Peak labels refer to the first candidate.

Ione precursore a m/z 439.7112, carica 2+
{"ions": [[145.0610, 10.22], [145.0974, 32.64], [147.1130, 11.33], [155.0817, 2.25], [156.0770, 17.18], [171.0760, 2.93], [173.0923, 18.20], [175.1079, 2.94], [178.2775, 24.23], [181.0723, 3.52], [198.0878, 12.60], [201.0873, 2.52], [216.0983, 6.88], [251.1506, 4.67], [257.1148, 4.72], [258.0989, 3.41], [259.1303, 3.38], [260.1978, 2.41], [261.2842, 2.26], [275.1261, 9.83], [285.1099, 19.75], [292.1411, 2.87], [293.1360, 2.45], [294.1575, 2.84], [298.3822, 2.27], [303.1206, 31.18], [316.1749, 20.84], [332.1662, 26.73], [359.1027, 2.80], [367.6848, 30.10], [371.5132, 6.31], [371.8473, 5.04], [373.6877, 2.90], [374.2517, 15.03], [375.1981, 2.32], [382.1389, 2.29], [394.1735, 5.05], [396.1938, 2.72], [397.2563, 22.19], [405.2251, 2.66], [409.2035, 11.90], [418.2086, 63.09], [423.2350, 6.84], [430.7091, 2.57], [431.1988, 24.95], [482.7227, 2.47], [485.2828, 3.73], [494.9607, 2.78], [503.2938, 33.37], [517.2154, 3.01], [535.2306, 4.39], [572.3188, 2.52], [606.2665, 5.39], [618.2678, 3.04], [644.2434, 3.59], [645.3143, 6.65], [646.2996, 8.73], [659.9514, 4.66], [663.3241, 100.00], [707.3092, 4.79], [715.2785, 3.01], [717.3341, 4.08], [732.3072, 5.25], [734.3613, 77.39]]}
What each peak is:
* 147.1130 = y1
* 374.2517 = y3
* 503.2938 = y4
* 663.3241 = y5
* 332.1662 = y5(2+)
* 734.3613 = y6
* 367.6848 = y6(2+)
* 145.0610 = b1
* 216.0983 = b2
* 732.3072 = b6
* 485.2828 = y4-18
* 645.3143 = y5-18
* 646.2996 = y5-17
* 717.3341 = y6-17
* 198.0878 = b2-18
* 644.2434 = b5-17
* 715.2785 = b6-17
* 430.7091 = prec-18(2+)
* 431.1988 = prec-17(2+)
* 517.2154 = int. AC(+57.02)ER
First choice: (+43.01)-TAC(+57.02)ERAK
Chance of being right: 0.80

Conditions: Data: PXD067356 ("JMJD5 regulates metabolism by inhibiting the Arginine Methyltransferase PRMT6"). The study's record names Homo sapiens and Mus musculus. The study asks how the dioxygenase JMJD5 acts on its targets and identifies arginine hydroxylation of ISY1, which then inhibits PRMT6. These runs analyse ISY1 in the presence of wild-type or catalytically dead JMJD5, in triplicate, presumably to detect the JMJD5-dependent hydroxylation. Recorded for this sample: genotype: JMJD5 catalytically dead mutant. enzyme=trypsin. Fragment spectra were generated by HCD and measured on Orbitrap Fusion Lumos.